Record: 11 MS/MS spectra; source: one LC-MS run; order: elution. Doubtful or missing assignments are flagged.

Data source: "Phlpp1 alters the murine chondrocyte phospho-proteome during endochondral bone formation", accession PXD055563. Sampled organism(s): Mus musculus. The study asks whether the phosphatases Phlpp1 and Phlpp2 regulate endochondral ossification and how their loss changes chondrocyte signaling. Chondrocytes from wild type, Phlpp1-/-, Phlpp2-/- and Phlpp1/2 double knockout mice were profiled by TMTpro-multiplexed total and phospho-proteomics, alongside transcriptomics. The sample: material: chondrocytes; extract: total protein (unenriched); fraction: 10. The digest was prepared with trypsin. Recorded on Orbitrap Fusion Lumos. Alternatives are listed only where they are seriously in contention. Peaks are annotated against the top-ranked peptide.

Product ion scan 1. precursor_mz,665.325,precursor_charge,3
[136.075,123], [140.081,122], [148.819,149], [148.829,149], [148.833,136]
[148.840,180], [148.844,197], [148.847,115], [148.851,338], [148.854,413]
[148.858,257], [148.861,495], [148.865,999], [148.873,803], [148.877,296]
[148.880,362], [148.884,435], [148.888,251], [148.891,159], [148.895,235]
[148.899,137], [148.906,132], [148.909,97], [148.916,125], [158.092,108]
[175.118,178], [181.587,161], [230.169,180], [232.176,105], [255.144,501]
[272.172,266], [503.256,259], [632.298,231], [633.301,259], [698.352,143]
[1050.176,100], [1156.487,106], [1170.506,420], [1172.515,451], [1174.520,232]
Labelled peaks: no assignments
Suggested sequence: unassigned

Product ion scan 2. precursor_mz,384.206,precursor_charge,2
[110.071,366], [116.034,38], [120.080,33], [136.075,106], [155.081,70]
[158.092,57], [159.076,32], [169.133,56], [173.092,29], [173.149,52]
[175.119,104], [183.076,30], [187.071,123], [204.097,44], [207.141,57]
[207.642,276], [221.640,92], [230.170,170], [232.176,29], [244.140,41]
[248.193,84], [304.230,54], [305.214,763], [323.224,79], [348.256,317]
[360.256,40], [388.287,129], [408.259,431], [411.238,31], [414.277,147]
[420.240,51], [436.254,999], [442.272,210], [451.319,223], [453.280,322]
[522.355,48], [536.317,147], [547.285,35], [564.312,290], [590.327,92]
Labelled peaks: no assignments
Suggested sequence: no reliable match

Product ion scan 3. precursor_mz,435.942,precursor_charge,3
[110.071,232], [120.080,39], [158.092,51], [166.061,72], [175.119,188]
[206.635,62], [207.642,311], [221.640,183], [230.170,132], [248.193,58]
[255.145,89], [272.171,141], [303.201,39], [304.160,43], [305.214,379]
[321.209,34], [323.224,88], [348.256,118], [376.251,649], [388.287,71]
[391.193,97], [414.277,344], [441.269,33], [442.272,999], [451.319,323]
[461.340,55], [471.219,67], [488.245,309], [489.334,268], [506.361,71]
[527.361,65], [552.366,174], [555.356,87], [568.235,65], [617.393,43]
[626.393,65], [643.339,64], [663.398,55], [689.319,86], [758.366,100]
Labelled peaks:
  451.32 y1 +K(+304.21)
  376.25 b1 +(+304.21)-A
  489.33 b2 +I
  626.39 b3 +H
  663.40 y4-NH3
  348.26 a1
  461.34 a2
  110.07 immonium H
  305.21 tag ion
Suggested sequence: (+304.21)-AIHTGAK(+304.21) (35%)

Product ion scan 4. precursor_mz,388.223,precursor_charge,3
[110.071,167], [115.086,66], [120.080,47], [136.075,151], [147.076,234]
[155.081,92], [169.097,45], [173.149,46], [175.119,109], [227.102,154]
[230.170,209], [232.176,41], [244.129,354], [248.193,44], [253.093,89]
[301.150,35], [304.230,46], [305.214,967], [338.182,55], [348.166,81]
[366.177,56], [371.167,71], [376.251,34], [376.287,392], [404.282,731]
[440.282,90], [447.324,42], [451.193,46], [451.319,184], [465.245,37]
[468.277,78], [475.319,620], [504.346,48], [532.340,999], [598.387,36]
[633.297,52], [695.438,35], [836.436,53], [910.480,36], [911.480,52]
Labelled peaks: no assignments
Suggested sequence: no confident match

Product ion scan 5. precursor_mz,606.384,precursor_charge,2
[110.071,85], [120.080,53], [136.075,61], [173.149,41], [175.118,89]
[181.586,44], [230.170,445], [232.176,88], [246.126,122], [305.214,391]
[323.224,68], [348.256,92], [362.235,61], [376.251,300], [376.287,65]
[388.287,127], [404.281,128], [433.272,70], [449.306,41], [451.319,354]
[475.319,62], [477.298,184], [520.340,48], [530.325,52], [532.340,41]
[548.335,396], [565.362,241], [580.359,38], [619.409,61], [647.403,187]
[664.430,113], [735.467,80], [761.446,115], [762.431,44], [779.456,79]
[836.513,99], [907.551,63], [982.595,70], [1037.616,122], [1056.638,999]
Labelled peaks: no assignments
Suggested sequence: no confident match

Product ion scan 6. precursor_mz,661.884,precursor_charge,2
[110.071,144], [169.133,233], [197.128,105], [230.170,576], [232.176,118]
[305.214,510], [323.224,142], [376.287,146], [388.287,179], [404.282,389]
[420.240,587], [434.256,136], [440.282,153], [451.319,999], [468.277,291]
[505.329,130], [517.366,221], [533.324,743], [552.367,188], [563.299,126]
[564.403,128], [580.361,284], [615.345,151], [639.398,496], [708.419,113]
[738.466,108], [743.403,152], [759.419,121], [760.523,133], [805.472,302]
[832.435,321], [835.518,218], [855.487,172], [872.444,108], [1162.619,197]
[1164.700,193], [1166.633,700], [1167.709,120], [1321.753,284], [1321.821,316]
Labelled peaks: no assignments
Suggested sequence: unassigned

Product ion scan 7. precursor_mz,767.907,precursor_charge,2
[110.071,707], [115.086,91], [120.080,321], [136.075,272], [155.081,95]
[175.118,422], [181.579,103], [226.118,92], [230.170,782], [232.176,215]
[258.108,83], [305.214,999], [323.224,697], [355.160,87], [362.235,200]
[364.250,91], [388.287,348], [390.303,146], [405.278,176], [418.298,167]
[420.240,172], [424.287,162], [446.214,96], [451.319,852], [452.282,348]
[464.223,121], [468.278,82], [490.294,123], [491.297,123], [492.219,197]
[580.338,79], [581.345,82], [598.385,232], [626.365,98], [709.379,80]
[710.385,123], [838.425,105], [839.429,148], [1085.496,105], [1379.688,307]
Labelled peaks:
  451.32 y1 +K(+304.21)
  452.28 b1 +(+304.21)-F
  580.34 b2 +Q
  709.38 b3 +E
  838.43 b4 +E
  424.29 a1
  120.08 immonium F
  305.21 tag ion
Suggested sequence: (+304.21)-FQEEMDK(+304.21) (50%)

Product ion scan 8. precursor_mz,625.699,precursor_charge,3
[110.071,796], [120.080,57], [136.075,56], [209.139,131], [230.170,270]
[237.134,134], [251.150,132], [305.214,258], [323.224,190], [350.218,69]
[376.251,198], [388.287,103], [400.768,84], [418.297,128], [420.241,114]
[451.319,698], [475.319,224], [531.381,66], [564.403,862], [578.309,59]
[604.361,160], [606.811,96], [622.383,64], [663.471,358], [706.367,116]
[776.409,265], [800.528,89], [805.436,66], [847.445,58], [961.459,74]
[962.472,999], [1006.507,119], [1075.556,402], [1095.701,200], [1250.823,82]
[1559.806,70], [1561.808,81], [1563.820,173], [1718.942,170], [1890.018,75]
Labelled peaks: no assignments
Suggested sequence: unassigned

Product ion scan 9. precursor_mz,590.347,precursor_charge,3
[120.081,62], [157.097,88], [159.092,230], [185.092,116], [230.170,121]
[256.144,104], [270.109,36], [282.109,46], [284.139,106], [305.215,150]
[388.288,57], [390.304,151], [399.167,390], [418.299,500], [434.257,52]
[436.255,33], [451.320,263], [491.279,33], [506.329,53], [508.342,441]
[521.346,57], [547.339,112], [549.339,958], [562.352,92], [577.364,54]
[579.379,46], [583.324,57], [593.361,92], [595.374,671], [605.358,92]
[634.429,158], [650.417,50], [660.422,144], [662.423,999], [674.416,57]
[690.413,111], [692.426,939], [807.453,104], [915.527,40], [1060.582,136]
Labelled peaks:
  451.32 y1 +K(+304.21)
  579.38 y2 +Q
  650.42 y3 +A
  434.26 b1 +(+304.21)-E
  547.34 b2 +L
  660.42 b3 +L
  562.35 y2-NH3
  915.53 b5-H2O
  159.09 immonium W
  305.22 tag ion
Suggested sequence: (+304.21)-ELLWSWAQK(+304.21) (85%)
Bond coverage: 6 of 8

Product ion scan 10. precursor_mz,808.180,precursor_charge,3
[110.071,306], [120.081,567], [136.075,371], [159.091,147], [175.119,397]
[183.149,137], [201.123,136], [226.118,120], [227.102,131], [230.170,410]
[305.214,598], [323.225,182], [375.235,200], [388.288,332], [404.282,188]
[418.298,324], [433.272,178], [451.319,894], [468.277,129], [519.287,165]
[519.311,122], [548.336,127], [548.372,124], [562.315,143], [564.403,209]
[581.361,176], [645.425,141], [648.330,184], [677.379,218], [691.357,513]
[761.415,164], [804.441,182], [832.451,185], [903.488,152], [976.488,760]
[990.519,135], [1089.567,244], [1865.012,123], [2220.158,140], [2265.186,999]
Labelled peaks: no assignments
Suggested sequence: not identified

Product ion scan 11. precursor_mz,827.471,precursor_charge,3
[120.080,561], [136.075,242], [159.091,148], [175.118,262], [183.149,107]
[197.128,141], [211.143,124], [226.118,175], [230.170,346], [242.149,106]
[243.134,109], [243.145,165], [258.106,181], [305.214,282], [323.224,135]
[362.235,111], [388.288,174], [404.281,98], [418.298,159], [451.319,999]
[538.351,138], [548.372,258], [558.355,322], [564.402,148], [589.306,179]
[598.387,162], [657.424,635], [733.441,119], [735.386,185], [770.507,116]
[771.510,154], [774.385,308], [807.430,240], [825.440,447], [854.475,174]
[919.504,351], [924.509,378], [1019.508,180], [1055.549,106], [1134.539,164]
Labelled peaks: no assignments
Suggested sequence: unidentified